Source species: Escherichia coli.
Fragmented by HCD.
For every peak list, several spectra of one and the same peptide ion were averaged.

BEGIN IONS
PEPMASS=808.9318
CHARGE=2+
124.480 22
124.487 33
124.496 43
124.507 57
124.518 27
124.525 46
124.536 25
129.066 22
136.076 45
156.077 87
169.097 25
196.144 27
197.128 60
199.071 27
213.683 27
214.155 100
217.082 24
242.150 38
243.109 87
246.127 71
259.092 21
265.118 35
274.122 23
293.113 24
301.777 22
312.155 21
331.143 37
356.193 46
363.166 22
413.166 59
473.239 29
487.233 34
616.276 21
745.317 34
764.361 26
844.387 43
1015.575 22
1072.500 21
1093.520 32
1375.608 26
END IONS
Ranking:
* C[Carbamidomethyl]LGATEIAVVDVLEK | 60%
What each peak is: 274.122 (b(2)), 331.143 (b(3)), 246.127 (a(2))